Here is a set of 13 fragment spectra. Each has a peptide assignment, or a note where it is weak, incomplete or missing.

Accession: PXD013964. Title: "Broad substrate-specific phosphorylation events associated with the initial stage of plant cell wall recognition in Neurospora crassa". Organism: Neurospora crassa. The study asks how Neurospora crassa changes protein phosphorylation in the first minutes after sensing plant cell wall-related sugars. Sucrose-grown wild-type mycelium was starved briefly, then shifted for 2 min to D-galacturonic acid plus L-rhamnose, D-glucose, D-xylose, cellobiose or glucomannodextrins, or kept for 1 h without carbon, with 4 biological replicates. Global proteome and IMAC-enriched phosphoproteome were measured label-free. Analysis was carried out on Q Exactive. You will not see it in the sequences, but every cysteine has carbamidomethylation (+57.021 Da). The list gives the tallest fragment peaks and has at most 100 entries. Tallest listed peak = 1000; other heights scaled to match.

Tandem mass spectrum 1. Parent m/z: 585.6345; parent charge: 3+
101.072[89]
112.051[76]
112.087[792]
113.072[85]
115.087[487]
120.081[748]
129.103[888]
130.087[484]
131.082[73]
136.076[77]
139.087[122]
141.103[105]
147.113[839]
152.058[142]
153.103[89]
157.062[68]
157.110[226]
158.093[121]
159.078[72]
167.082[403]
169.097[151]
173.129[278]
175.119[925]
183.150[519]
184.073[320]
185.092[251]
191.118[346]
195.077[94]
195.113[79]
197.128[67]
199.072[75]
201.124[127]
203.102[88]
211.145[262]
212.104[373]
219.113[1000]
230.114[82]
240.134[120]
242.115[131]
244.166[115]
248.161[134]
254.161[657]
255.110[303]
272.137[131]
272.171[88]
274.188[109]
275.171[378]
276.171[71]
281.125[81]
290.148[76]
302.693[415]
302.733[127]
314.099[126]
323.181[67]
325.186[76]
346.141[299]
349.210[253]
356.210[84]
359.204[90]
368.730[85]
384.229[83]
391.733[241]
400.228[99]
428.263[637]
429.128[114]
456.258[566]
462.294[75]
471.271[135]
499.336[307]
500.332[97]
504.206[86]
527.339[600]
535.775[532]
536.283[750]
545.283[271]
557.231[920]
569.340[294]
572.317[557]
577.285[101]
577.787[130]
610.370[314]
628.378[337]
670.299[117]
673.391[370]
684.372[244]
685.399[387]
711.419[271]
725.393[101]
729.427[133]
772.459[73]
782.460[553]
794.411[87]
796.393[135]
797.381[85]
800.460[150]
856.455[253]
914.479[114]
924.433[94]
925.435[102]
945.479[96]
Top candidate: unassigned

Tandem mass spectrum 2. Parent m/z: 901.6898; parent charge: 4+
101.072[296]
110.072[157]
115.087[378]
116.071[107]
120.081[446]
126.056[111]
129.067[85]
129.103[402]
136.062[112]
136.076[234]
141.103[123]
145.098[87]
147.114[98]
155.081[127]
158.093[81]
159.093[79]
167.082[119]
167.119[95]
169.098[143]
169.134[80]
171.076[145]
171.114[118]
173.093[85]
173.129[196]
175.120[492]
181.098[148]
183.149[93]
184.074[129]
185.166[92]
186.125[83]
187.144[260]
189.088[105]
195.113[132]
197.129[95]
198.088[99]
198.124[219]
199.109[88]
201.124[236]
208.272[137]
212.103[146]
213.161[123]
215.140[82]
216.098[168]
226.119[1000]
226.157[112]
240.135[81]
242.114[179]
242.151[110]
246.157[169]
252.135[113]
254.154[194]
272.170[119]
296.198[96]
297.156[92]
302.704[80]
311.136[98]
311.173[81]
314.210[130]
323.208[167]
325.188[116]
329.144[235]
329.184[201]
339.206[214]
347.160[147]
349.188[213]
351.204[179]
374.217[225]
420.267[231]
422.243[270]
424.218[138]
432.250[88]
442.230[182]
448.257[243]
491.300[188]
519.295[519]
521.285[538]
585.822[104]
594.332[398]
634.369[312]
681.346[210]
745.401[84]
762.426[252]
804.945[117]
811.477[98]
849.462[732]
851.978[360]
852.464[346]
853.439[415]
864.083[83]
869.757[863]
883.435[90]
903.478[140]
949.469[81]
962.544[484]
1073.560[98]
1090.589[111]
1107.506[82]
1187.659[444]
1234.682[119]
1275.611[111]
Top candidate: not identified

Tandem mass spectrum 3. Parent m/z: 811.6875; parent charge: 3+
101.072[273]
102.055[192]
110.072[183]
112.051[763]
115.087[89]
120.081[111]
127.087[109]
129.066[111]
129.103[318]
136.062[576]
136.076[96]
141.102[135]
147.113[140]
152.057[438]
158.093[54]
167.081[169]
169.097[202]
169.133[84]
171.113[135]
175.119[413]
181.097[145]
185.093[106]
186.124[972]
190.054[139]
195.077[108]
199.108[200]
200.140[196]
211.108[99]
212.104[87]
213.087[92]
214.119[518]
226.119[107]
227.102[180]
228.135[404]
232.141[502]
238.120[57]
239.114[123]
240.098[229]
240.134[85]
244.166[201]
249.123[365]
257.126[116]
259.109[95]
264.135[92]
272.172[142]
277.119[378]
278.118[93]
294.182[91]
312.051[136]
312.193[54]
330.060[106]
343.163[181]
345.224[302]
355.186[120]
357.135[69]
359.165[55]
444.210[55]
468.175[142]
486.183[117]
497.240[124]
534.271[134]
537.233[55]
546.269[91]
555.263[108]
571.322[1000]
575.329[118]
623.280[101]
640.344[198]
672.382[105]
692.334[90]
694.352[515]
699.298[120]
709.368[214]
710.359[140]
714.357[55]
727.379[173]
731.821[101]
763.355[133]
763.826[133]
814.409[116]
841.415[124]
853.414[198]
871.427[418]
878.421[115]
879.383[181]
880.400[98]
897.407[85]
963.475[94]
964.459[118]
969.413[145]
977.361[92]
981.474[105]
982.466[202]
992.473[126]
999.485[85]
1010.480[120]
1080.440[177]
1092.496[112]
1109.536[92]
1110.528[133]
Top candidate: no reliable match

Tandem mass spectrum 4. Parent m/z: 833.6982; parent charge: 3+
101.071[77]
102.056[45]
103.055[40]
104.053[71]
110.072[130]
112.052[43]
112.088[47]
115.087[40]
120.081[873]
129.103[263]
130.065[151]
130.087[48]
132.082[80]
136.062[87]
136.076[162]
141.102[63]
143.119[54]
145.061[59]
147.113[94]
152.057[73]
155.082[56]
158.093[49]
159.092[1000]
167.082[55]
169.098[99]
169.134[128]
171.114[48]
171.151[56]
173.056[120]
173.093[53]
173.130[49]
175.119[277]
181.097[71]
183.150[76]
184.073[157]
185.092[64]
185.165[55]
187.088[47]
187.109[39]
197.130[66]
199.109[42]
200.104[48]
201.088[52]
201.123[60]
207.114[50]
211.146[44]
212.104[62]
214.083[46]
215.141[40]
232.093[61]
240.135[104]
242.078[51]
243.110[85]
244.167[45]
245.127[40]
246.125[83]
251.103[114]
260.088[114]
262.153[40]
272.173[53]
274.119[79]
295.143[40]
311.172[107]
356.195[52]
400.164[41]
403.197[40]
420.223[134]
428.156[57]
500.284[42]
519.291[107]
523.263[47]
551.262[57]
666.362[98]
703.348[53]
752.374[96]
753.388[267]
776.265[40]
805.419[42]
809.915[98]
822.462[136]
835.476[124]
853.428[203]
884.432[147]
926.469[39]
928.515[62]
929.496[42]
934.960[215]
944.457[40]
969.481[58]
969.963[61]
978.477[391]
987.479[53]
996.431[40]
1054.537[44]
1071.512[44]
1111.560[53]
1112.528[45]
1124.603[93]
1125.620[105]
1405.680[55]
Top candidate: DGSWSYSGRPGS(ph)AGGLMSFVSASR
ID confidence: confident
Explained peaks: 175.12 y1 +R, 262.15 y2 +S, 420.22 y4 +SA, 519.29 y5 +V, 666.36 y6 +F, 753.39 y7 +S, 884.43 y8 +M, 1054.54 y10 +GL, 1111.56 y11 +G, 173.06 b2 +DG, 260.09 b3 +S, 996.43 b9, 158.09 y1-17, 245.13 y2-17, 403.20 y4-17, 1405.68 y15-98, 703.35 y15-98^2+, 809.92 y17-98^2+, 853.43 y18-98^2+, 934.96 y19-98^2+, 978.48 y20-98^2+, 1071.51 y21-98^2+, 242.08 b3-18, 428.16 b4-18, 145.06 a2, 232.09 a3, 143.12 internal-GL-28, 155.08 internal-PG, 169.10 internal-VS-18, 171.11 internal-GL, 187.11 internal-VS, 246.13 internal-SW-28, 251.10 internal-SY, 274.12 internal-SW, 104.05 imm M, 112.09 imm R-17, 120.08 imm F, 136.08 imm Y, 159.09 imm W

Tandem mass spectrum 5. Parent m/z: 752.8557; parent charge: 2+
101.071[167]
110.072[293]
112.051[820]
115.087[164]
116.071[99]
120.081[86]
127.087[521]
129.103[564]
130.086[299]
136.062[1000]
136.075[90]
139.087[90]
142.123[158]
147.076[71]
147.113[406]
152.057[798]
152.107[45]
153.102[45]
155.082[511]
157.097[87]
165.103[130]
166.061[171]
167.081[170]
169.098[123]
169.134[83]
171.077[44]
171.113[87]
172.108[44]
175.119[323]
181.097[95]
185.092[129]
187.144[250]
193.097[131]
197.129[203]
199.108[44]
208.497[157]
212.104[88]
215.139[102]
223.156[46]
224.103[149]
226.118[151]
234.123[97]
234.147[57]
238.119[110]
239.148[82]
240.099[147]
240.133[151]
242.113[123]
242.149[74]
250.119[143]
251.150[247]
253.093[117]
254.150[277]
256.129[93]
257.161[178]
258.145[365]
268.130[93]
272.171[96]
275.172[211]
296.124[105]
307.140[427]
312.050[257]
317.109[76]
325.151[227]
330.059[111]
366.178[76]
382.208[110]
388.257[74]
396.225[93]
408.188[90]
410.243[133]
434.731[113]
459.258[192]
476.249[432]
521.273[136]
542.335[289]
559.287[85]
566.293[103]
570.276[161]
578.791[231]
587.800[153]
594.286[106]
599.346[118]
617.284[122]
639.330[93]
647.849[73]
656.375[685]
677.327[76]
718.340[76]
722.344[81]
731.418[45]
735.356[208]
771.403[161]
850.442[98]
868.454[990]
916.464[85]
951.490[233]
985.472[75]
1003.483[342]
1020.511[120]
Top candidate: LTGPST(ph)PDGGPGLQK
ID confidence: fairly confident
Explained peaks: 147.11 y1 +K, 275.17 y2 +Q, 388.26 y3 +L, 542.34 y5 +PG, 656.38 y7 +GG, 771.40 y8 +D, 868.45 y9 +P, 434.73 y9^2+, 617.28 y12^2+ +PST(ph), 215.14 b2 +LT, 129.10 y1-18, 130.09 y1-17, 257.16 y2-18, 258.15 y2-17, 850.44 y9-18, 951.49 y10-98, 476.25 y10-98^2+, 197.13 b2-18, 254.15 b3-18, 187.14 a2, 212.10 internal-GGP, 224.10 internal-GPS-18, 238.12 internal-TGP-18, 242.11 internal-GPS, 256.13 internal-TGP, 396.23 internal-PGLQ, 101.07 imm Q

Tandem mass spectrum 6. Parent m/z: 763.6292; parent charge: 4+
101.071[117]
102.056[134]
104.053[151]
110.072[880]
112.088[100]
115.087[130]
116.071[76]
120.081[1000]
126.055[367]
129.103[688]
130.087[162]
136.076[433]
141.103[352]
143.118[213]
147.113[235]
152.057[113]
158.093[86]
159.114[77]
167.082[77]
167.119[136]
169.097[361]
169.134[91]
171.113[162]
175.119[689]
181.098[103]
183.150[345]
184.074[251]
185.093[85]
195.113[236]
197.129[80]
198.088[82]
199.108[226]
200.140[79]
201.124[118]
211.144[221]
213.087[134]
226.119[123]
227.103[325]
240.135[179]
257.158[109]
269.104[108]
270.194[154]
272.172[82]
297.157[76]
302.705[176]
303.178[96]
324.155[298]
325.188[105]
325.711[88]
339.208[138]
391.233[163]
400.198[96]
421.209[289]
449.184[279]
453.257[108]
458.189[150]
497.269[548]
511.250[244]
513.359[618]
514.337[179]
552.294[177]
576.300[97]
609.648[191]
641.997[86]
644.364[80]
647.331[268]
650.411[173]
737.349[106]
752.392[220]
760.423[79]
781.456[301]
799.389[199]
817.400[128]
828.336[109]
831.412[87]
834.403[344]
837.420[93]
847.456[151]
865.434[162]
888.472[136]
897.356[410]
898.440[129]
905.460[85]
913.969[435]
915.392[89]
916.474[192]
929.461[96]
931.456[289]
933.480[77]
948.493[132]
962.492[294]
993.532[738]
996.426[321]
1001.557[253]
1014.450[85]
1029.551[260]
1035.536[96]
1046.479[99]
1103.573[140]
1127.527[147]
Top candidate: not identified

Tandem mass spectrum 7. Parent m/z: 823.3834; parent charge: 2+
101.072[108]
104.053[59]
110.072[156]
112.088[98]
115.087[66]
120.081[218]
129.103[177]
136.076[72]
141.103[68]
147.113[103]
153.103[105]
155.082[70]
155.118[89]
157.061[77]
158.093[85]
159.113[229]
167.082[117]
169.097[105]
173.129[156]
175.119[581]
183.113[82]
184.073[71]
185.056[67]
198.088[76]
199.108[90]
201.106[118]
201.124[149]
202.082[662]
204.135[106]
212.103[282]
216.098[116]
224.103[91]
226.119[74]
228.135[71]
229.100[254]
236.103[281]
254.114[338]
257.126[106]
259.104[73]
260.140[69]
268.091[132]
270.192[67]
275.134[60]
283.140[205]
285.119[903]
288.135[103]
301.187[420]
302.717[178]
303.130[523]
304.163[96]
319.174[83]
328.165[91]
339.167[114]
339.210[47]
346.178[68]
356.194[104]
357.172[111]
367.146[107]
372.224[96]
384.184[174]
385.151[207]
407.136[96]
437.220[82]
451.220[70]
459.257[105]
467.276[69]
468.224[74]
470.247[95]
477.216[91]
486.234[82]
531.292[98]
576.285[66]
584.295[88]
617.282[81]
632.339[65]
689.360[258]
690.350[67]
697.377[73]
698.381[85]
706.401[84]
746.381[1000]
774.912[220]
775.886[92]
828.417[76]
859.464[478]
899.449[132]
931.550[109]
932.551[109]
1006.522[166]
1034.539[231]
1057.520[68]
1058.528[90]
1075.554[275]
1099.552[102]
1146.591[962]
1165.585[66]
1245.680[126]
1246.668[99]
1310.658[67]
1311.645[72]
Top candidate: SNTVAS(ph)FLGGTNLER
ID confidence: confident
Explained peaks: 175.12 y1 +R, 304.16 y2 +E, 531.29 y4 +NL, 632.34 y5 +T, 689.36 y6 +G, 746.38 y7 +G, 859.46 y8 +L, 202.08 b2 +SN, 303.13 b3 +T, 158.09 y1-17, 1075.55 y10-98, 1146.59 y11-98, 184.07 b2-18, 185.06 b2-17, 285.12 b3-18, 384.18 b4-18, 275.13 a3, 173.13 internal-TV-28, 183.11 internal-TV-18, 198.09 internal-NT-18, 201.12 internal-TV, 216.10 internal-NT, 228.14 internal-NL, 339.17 internal-NLE-18, 357.17 internal-NLE, 112.09 imm R-17, 120.08 imm F

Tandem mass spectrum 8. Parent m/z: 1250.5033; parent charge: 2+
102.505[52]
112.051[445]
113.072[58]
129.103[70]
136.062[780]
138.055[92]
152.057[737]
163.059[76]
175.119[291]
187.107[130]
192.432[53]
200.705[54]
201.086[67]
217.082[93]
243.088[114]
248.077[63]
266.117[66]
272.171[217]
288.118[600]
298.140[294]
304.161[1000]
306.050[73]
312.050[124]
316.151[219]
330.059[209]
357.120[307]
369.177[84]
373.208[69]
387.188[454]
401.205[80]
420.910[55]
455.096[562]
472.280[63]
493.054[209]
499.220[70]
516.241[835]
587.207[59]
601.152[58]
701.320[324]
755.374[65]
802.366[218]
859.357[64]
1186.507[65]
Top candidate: no confident match

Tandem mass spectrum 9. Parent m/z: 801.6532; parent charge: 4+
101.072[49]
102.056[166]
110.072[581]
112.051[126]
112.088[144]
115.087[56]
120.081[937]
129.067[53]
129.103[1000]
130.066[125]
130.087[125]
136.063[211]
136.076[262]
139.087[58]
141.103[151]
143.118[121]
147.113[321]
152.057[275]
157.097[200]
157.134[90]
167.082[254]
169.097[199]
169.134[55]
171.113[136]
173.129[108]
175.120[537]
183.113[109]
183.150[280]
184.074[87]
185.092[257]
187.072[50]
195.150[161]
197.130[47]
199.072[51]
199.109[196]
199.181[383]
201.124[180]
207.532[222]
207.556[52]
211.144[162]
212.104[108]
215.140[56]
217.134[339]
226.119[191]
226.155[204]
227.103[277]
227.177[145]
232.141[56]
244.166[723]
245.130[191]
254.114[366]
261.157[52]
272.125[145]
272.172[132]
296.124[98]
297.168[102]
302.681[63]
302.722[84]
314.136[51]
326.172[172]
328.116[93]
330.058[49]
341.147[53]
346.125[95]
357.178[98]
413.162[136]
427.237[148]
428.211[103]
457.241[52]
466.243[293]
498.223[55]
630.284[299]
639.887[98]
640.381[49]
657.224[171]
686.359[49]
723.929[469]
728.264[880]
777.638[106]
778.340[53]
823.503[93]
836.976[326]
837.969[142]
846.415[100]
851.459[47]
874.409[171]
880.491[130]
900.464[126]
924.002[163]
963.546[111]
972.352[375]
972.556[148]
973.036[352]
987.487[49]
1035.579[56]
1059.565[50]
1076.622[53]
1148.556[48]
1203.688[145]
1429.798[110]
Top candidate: RAS(ph)MMAPFLSSPSSPEPAPVRPLTENKPK at M+1
ID confidence: confident
Explained peaks: 147.11 y1 +K, 244.17 y2 +P, 639.89 y11^2+, 723.93 y13^2+ +PA, 836.98 y15^2+ +PE, 880.49 y16^2+ +S, 924.00 y17^2+ +S, 1059.57 y20^2+ +SSP, 657.22 b5, 728.26 b6 +A, 413.16 b7^2+ +P, 129.10 y1-18, 130.09 y1-17, 226.16 y2-18, 297.17 b3-98, 428.21 b4-98, 874.41 b8-98, 987.49 b9-98, 254.11 internal-SSP-18, 272.13 internal-SSP, 296.12 internal-SPE-18, 314.14 internal-SPE, 498.22 internal-PSSPE, 102.06 imm E, 112.09 imm R-17, 120.08 imm F, 640.38 y11^2+ 13C

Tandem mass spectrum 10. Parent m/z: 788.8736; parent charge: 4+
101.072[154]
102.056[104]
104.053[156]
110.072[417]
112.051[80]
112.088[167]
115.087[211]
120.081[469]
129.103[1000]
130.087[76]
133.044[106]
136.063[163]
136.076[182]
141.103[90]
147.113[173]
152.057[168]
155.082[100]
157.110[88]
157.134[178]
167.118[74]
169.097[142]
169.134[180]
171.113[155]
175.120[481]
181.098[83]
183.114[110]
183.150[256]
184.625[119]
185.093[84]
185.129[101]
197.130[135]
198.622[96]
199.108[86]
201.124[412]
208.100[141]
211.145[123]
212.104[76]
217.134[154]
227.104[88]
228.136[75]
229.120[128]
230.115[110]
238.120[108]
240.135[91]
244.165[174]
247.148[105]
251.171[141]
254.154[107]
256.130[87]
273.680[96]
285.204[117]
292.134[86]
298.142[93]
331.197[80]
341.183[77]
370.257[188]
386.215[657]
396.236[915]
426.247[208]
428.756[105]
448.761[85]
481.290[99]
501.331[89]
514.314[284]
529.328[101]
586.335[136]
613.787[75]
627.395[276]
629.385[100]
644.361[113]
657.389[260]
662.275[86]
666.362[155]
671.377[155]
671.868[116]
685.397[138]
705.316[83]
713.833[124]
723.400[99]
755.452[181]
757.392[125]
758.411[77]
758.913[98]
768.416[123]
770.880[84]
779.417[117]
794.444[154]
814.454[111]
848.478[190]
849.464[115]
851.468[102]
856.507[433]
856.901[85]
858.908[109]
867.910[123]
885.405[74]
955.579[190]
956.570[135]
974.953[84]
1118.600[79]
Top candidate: unidentified

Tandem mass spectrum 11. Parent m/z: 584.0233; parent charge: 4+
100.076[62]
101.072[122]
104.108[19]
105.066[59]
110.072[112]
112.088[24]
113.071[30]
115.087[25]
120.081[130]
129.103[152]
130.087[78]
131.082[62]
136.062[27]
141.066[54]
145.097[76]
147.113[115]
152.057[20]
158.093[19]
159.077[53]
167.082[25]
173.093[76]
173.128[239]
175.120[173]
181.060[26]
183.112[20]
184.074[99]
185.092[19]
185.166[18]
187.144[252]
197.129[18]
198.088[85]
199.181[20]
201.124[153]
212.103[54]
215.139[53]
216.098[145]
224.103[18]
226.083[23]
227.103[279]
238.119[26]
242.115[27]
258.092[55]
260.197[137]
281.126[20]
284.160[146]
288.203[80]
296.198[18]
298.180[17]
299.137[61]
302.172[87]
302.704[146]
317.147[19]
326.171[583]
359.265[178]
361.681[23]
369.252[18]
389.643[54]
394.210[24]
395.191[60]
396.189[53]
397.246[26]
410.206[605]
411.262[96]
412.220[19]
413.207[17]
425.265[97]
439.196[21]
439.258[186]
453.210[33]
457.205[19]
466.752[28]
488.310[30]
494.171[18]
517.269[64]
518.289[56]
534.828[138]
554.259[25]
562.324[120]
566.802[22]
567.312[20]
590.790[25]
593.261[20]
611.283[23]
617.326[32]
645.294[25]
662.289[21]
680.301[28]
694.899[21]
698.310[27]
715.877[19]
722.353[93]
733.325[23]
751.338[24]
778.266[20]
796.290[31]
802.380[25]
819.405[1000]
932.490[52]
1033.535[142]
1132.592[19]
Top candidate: ATTGTGTGSAS(ph)QTVTIPCHHIR
ID confidence: tentative
Lower-ranked matches: ATT(ph)GTGTGSASQTVTIPCHHIR (doubtful); ATTGT(ph)GTGSASQTVTIPCHHIR (doubtful); ATTGTGTGS(ph)ASQTVTIPCHHIR (doubtful)
Explained peaks under the best match: 175.12 y1 +R, 288.20 y2 +I, 425.27 y3 +H, 562.32 y4 +H, 722.35 y5 +C, 361.68 y5^2+, 819.41 y6 +P, 410.21 y6^2+, 932.49 y7 +I, 466.75 y7^2+, 1033.54 y8 +T, 517.27 y8^2+, 1132.59 y9 +V, 566.80 y9^2+, 617.33 y10^2+ +T, 173.09 b2 +AT, 158.09 y1-17, 802.38 y6-17, 715.88 y12-98^2+, 145.10 a2, 198.09 internal-GTG-18, 216.10 internal-GTG, 284.16 internal-TVT-18, 302.17 internal-TVT, 317.15 internal-TGTG, 411.26 internal-VTIP, 645.29 internal-PCHHI, 101.07 imm Q, 110.07 imm H, 112.09 imm R-17, 567.31 y9^2+ 13C

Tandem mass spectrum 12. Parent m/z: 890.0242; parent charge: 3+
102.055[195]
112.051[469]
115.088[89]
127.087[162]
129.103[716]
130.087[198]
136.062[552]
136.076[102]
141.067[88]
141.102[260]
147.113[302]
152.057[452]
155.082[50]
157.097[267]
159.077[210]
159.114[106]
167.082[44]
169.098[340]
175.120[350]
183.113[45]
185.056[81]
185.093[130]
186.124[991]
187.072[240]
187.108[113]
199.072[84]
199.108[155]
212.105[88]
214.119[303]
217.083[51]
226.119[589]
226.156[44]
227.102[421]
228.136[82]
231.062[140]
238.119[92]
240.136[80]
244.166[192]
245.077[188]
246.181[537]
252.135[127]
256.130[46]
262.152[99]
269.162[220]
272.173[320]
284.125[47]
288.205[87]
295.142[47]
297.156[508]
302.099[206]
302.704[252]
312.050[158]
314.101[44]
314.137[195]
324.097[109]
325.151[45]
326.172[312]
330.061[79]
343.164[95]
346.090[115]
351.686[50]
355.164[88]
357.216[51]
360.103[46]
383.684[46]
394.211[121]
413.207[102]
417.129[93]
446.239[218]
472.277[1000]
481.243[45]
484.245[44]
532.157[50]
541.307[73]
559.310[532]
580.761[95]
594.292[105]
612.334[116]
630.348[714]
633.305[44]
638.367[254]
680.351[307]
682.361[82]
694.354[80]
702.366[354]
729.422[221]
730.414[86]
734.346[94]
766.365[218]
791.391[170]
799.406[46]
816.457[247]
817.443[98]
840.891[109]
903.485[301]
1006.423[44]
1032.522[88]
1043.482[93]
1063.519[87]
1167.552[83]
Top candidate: no confident match

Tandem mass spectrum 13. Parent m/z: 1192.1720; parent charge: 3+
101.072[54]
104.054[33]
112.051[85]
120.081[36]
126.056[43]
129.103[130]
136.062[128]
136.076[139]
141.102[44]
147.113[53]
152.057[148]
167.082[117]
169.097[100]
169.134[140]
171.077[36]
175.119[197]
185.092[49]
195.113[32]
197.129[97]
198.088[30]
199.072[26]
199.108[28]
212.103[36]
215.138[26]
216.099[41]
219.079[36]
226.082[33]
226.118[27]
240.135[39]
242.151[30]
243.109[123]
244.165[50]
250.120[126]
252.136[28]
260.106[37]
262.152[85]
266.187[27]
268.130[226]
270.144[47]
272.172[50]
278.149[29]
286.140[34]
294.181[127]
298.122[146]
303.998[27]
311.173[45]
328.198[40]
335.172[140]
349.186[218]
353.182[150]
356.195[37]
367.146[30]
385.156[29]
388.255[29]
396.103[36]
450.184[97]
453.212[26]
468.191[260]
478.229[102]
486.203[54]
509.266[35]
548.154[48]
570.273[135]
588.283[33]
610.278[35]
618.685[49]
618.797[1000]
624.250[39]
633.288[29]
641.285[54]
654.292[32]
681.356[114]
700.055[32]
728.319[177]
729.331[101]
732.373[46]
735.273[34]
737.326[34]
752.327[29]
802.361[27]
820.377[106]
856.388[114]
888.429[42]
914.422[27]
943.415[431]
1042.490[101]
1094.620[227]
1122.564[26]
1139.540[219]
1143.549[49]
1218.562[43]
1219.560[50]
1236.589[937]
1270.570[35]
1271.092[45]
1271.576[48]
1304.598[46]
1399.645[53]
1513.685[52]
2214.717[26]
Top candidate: no confident match